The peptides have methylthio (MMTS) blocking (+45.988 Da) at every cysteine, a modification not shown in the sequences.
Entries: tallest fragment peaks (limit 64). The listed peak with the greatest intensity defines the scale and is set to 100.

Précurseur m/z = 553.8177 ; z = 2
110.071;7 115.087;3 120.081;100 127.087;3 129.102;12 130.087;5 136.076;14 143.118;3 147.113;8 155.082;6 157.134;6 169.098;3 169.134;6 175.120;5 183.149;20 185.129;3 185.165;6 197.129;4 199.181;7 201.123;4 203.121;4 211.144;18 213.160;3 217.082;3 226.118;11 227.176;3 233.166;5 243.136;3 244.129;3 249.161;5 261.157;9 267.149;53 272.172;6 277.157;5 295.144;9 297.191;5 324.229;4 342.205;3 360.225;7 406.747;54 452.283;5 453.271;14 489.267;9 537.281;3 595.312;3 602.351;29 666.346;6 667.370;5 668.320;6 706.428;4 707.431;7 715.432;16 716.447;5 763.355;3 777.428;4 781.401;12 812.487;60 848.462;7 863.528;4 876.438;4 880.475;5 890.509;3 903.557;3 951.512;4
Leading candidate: FFPLIEVNK
Confidence: 0.99
Monoisotopic mass: 1105.6172 Da
Bonds covered: 7 of 8
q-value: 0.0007
From protein: Replication protein A subunit (Rpa1, Q7TP21)
Protein's organism: Rattus norvegicus
Precursor neutral mass: 1105.621 Da
Peak labels:
147.113 → y1
261.157 → y2
360.225 → y3
489.267 → y4
602.351 → y5
715.432 → y6
812.487 → y7
406.747 → y7++
295.144 → b2
129.102 → y1-H2O
130.087 → y1-NH3
244.129 → y2-NH3
267.149 → a2
183.149 → internal PL-CO
199.181 → internal LI-CO
211.144 → internal PL
227.176 → internal LI
243.136 → internal IE
324.229 → internal PLI
342.205 → internal IEV
453.271 → internal PLIE
120.081 → imm. F

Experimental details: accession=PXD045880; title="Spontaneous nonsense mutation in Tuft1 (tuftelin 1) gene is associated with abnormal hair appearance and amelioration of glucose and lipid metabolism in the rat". Sampled organism(s): Rattus norvegicus. Conditions of this sample: strain: BXH6 recombinant inbred; material: liver; genotype: Tuft1 nonsense mutant. Protein cleavage by trypsin. Instrument: Orbitrap Exploris 480, HCD.